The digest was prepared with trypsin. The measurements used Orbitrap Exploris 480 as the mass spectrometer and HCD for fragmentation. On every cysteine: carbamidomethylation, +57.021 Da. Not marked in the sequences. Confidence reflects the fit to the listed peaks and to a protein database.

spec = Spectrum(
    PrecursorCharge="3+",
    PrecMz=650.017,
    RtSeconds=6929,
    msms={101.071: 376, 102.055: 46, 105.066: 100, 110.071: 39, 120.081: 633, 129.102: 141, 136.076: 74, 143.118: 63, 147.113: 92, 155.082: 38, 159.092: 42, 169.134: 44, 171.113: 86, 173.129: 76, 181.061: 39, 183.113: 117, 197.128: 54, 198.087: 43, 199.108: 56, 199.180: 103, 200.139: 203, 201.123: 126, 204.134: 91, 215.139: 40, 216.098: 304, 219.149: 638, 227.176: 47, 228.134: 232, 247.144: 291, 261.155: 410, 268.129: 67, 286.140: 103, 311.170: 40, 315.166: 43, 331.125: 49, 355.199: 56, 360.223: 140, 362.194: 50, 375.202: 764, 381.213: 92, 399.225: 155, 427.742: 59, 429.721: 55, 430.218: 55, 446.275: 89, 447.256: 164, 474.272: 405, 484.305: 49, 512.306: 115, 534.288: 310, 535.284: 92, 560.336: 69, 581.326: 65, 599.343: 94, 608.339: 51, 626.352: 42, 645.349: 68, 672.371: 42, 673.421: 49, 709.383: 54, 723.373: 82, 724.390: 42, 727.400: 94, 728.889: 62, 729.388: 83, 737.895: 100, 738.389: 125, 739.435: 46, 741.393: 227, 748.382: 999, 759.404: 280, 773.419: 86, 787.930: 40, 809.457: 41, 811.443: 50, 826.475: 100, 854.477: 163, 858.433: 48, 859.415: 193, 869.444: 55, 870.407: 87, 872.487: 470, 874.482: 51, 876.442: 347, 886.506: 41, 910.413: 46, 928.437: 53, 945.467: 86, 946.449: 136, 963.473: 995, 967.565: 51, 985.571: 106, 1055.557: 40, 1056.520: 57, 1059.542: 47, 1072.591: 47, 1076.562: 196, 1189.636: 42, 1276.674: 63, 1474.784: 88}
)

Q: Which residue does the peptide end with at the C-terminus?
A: Lysine, symbol K.

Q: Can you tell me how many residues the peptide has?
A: Residue count: 19.

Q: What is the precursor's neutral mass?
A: The m/z less the proton mass (1.00728), all multiplied by 3, is 1947.029 Da.

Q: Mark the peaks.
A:
y1	147.113
y2	204.134
y3	261.155
y4	360.223
y5	447.256
y6	534.288
y8	748.382
y9	876.442
y10	963.473
y11	1076.562
y12	1189.636
y13	1276.674
y15	1474.784
y15++	737.895
b2	247.144
b3	375.202
b4	474.272
b6	672.371
b7	759.404
b8	872.487
b9	985.571
y1-H2O	129.102
y9-H2O	858.433
y9-NH3	859.415
y9-H2O++	429.721
y10-H2O	945.467
y10-NH3	946.449
y15-H2O++	728.889
b7-H2O	741.393
b8-H2O	854.477
b9-H2O	967.565
a2	219.149
a4	446.275
int. VP-CO	169.134
int. PT-CO	171.113
int. SL-CO	173.129
int. SL-H2O	183.113
int. VP	197.128
int. SQ-H2O	198.087
int. PT	199.108
int. LL-CO	199.180
int. VQ-CO	200.139
int. SL	201.123
int. SQ	216.098
int. LL	227.176
int. VQ	228.134
int. PTS-H2O	268.129
int. PTS	286.140
int. SQV	315.166
int. PTSL	399.225
int. PTSLL	512.306
int. PTSLLS	599.343
imm Q	101.071
imm F	120.081
y9-H2O++ 13C	430.218
y15-H2O++ 13C	729.388

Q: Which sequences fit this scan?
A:
#1 FVQVPTSLLSQVDSSVGGK, 99%

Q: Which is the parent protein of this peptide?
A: 3-dehydroquinate synthase (aroB, Q1MB46, Rhizobium johnstonii), residues 134 to 152 (not unique: other genes encoding it, 1).

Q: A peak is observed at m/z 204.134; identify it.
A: m/z 204.134 is assigned as y2, that is, the last 2 residues (GK), charge 1+.